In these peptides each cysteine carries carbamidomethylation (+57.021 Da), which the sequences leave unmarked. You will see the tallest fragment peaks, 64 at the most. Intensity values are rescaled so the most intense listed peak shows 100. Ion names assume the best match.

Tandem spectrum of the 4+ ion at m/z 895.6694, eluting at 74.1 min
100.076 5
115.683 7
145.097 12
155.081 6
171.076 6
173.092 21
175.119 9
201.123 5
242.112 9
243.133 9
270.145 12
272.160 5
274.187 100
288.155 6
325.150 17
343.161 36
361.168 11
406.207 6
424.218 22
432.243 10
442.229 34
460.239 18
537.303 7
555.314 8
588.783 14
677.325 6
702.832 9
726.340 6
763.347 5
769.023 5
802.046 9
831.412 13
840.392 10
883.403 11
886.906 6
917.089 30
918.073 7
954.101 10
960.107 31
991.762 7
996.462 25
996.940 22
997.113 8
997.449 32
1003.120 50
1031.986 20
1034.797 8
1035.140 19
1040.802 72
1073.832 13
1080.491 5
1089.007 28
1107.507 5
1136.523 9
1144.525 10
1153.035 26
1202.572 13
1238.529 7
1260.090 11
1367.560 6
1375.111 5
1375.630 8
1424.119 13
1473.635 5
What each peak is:
175.119: y1 +R
274.187: y2 +V
677.325: y6
588.783: y10++
702.832: y12++ +VE
996.462: y18++
1031.986: y19++ +A
1089.007: y20++ +N
726.340: y20+++
1153.035: y21++ +Q
769.023: y21+++
802.046: y22+++ +V
1260.090: y23++ +D
840.392: y23+++
883.403: y24+++ +E
1375.111: y25++ +T
917.089: y25+++
960.107: y26+++ +E
1003.120: y27+++ +E
1040.802: y28+++ +L
1073.832: y29+++ +V
1107.507: y30+++ +T
1136.523: y31+++ +S
173.092: b2 +AT
361.168: b4 +ST
460.239: b5 +V
831.412: b8 +LEE
1080.491: y20-NH3++
1144.525: y21-NH3++
155.081: b2-H2O
242.112: b3-H2O
343.161: b4-H2O
442.229: b5-H2O
555.314: b6-H2O
145.097: a2
432.243: a5
201.123: TV internal
243.133: LE internal
270.145: STV-H2O internal
288.155: STV internal
Putative IDs: {"ATSTVLEETEDVQNAASGDKEVEIRDDNSSDVR": "secure"}
Molecular formula: C143H235N43O64
Matched intensity: 74%
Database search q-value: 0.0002
Source protein: SLH domain-containing protein (AXG93_942s1050, A0A176WDL6)
Position in protein: 242-274
Neutral mass: 3578.648 Da
Residues whose order the peaks leave open: A1-T2, A16-E21, V22-E23, I24-D27, N28-D31

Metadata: The specimen is from Marchantia polymorpha. Sample details: run type: fraction series; material: thallus with rhizoids; pooled conditions: Tak-1, Tak-2, Mpfer-1, Mpmri-1; extract: strong cation exchange fractionation; fraction: SCX fraction 6. The peptides result from digestion with trypsin. Recorded with HCD fragmentation (instrument: Q Exactive Plus).